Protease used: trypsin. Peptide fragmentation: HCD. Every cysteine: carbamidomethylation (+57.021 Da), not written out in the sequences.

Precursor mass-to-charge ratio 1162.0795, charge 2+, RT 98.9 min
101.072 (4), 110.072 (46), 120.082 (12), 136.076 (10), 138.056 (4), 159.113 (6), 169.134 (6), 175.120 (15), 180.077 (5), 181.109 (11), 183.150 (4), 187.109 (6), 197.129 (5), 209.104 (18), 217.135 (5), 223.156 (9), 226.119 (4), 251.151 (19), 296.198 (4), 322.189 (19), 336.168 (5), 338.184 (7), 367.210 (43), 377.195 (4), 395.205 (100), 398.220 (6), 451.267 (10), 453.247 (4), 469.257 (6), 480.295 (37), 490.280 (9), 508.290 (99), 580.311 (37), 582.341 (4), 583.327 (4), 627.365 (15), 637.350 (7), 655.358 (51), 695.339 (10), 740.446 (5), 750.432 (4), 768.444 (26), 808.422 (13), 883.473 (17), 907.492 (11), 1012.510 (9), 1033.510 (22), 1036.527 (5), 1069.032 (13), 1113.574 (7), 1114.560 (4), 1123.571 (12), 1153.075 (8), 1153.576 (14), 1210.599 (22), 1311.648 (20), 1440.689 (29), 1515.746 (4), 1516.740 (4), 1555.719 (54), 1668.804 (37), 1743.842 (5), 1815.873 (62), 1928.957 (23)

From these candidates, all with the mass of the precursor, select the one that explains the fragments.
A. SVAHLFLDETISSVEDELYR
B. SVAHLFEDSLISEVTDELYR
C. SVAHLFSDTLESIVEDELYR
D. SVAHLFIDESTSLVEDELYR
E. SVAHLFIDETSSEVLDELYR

E, that is, SVAHLFIDETSSEVLDELYR.

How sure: confident, 99%
Assignments:
  175.120 y1
  338.184 y2
  451.267 y3
  580.311 y4
  695.339 y5
  808.422 y6
  907.492 y7
  1036.527 y8
  1123.571 y9
  1210.599 y10
  1311.648 y11
  1440.689 y12
  1555.719 y13
  1668.804 y14
  1815.873 y15
  1928.957 y16
  1033.510 y17++
  1069.032 y18++
  187.109 b2
  395.205 b4
  508.290 b5
  655.358 b6
  768.444 b7
  883.473 b8
  1012.510 b9
  1515.746 b14
  1743.842 b16
  377.195 b4-H2O
  490.280 b5-H2O
  637.350 b6-H2O
  750.432 b7-H2O
  159.113 a2
  367.210 a4
  480.295 a5
  627.365 a6
  740.446 a7
  1153.075 p-H2O++
  1153.576 p-NH3++
  181.109 int(AH-CO)
  209.104 int(AH)
  223.156 int(HL-CO)
  251.151 int(HL)
  322.189 int(AHL)
  398.220 int(HLF)
  469.257 int(AHLF)
  110.072 immonium H
  120.082 immonium F
  136.076 immonium Y
  1516.740 b14 iso1